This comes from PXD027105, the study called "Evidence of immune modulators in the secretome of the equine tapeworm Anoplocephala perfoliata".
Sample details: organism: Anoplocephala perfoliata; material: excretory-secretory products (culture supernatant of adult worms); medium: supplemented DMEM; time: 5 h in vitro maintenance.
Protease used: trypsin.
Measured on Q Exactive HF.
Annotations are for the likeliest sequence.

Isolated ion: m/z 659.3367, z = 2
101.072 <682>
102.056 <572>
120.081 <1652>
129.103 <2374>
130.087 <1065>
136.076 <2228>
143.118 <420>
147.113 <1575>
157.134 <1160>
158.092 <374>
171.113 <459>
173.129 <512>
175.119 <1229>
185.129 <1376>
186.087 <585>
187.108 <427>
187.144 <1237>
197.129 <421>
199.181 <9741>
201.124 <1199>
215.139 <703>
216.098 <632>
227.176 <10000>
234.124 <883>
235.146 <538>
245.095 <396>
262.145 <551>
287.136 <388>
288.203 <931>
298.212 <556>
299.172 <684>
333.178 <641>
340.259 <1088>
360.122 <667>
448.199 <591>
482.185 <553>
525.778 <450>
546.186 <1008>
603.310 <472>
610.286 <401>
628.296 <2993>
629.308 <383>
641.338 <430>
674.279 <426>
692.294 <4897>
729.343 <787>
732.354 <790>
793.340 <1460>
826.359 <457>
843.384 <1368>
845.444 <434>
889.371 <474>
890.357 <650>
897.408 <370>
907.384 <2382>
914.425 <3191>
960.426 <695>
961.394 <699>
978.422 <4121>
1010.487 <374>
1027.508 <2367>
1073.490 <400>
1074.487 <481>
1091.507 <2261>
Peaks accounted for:
| m/z | ion |
|---|---|
| 129.103 | y(1)-H2O |
| 130.087 | y(1)-NH3 |
| 147.113 | y(1) |
| 157.134 | int(IA-CO) |
| 158.092 | int(AN-CO) |
| 185.129 | int(IA) |
| 186.087 | int(AN) |
| 199.181 | a(2) |
| 216.098 | int(NT) |
| 227.176 | b(2) |
| 245.095 | int(PM(ox)) |
| 287.136 | int(ANT) |
| 298.212 | int(LIA) |
| 299.172 | int(IAN) |
| 333.178 | y(3) |
| 340.259 | b(3) |
| 360.122 | int(PM(ox)D) |
| 546.186 | int(PM(ox)DAD) |
| 628.296 | y(6)-CH4SO |
| 674.279 | y(6)-H2O |
| 692.294 | y(6) |
| 729.343 | y(7)-CH4SO |
| 793.340 | y(7) |
| 843.384 | y(8)-CH4SO |
| 889.371 | y(8)-H2O |
| 890.357 | y(8)-NH3 |
| 907.384 | y(8) |
| 914.425 | y(9)-CH4SO |
| 961.394 | y(9)-NH3 |
| 978.422 | y(9) |
| 1027.508 | y(10)-CH4SO |
| 1073.490 | y(10)-H2O |
| 1074.487 | y(10)-NH3 |
| 1091.507 | y(10) |
Possible sequences: {"ILIANTPM(ox)DADK": "fairly high"}
Chemical formula: C56H96N14O20S; Theoretical neutral mass: 1316.6646 Da; Precursor error: -4.4 ppm; Bond coverage: 7 of 11; Precursor neutral mass: 1316.659 Da; Residues whose order the peaks leave open: P7-D9, A10-D11